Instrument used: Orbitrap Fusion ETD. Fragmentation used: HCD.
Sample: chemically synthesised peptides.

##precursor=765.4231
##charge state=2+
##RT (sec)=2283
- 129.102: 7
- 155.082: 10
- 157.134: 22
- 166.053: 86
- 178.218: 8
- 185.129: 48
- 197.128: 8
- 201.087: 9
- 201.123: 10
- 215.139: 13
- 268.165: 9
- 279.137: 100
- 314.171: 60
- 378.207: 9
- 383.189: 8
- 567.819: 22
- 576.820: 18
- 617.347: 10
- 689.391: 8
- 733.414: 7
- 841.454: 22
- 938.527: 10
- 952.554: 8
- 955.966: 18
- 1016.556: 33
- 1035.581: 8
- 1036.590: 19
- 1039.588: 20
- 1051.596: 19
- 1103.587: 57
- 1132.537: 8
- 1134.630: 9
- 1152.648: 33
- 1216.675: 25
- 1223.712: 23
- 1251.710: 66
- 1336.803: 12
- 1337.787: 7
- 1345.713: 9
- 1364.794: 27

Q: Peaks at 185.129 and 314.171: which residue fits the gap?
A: Measured gap 129.042 versus residue mass 129.043: a match to glutamate (E).

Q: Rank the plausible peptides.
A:
1. IAELSGNRPLTVIM[+15.9949] (confidence 99%)

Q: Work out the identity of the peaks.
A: 157.134 is a2, 166.053 is y1, 185.129 is b2, 201.087 is int AE, 201.123 is int LS, 215.139 is y2-CH4SO, 279.137 is y2, 314.171 is b3, 378.207 is y3, 567.819 is b11-H2O²⁺, 576.820 is b11²⁺, 617.347 is b12-H2O²⁺, 689.391 is y6, 733.414 is precursor-CH4SO²⁺, 841.454 is b8, 952.554 is y9-CH4SO, 1016.556 is y9, 1039.588 is y10-CH4SO, 1051.596 is b10, 1103.587 is y10, 1134.630 is b11-H2O, 1152.648 is b11, 1216.675 is y11, 1223.712 is a12, 1251.710 is b12, 1336.803 is a13, 1337.787 is a13 iso1, 1345.713 is y12, 1364.794 is b13